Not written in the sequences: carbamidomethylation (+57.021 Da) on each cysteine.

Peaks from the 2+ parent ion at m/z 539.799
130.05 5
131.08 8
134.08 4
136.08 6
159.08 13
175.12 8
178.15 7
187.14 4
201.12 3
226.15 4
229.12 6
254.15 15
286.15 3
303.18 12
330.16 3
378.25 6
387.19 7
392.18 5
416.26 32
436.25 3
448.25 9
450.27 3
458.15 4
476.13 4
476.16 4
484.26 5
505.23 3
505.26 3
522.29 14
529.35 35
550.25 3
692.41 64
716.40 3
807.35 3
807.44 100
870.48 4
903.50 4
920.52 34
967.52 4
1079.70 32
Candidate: GTLDYILQR
Posterior probability: 0.99
Modifications: none
Formula: C48H79N13O15
Calculated monoisotopic mass: 1077.5819 Da
Intensity explained: 75%
Cleavages seen: 7 of 8
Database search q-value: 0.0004
Source protein: Alpha-ketoglutarate-dependent dioxygenase FTO (FTO, Q9C0B1)
Position in protein: 329-337
Species: Homo sapiens
Annotated peaks:
131.08 → a2
136.08 → immonium Y
159.08 → b2
175.12 → y1
201.12 → internal-LD-CO
229.12 → internal-LD
254.15 → b3-H2O
286.15 → y2-NH3
303.18 → y2
330.16 → internal-TLD
387.19 → b4
392.18 → internal-LDY
416.26 → y3
505.26 → internal-LDYI
529.35 → y4
550.25 → b5
692.41 → y5
807.44 → y6
903.50 → y7-NH3
920.52 → y7

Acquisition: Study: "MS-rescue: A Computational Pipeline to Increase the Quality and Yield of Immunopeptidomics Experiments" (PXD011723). The specimen is from Homo sapiens. Digestion protocol: none (no protease). Analysis was carried out on Orbitrap Fusion Lumos.